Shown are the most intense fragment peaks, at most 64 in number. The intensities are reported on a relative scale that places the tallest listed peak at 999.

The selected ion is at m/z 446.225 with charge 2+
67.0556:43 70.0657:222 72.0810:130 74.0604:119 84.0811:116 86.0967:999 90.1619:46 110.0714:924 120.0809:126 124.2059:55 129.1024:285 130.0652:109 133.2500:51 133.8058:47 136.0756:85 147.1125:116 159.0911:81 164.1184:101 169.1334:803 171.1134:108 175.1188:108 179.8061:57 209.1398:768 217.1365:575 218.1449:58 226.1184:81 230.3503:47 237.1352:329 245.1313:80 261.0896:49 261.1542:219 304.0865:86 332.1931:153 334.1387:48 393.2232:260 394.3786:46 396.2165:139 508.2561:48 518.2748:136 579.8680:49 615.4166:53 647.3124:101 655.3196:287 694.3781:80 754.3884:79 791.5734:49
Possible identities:
1. HVFDAFR [good]
Modifications: none
Chemical formula: C42H58N12O10
Monoisotopic mass: 890.4399 Da
Intensity explained: 36%
Bond coverage: 5 of 6
Stretches of unproven order: A5-F6
Labelled peaks: 175.1188: y1+, 393.2232: y3+, 508.2561: y4+, 655.3196: y5+, 754.3884: y6+, 237.1352: b2+, 209.1398: a2+, 334.1387: int(FDA), 72.0810: immonium V, 110.0714: immonium H, 120.0809: immonium F

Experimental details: This sample is of Maribacter sp. MAR_2009_72 origin. Digestion was done with trypsin. Acquisition: HCD on Q Exactive HF.